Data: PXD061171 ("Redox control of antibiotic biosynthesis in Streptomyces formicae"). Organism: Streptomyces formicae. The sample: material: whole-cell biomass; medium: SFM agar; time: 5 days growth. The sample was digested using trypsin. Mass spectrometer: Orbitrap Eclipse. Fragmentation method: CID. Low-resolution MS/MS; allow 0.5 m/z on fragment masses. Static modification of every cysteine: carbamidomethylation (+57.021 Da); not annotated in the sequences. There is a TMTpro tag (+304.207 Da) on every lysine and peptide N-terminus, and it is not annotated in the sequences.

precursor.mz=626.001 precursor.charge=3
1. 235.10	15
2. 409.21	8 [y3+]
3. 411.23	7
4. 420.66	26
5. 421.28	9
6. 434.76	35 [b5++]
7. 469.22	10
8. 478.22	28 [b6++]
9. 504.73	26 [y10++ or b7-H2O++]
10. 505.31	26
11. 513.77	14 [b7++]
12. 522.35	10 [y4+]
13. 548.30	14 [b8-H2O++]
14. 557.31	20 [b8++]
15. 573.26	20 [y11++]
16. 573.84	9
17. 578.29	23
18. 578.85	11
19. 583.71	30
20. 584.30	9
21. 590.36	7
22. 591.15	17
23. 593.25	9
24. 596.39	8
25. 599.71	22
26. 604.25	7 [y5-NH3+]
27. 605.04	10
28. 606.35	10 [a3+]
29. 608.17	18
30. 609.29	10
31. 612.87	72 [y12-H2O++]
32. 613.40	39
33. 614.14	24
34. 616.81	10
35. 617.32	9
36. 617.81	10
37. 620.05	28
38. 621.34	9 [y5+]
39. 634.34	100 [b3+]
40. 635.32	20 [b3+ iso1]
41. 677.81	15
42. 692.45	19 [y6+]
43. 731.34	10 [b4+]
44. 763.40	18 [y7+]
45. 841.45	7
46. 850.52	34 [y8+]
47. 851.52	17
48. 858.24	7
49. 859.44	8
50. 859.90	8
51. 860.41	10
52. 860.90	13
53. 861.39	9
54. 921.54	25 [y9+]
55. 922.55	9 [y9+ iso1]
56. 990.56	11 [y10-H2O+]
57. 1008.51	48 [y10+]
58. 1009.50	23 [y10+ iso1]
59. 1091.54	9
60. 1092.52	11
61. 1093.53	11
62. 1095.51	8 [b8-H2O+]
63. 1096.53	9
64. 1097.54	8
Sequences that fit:
1. AEEPHSASAAVLYAR | confident
Modifications: only the fixed ones; Molecular formula: C76[13C]7H131N21[15N]2O26; Backbone bonds with an ion: 10 of 14; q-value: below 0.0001; From protein: Uncharacterized protein (KY5_7302c, A0A291QKG9); Residues: 67-81; Protein's organism: Streptomyces formicae; Neutral mass: 1874.981 Da; Order not shown by the fragments: A1-E3, Y13-R15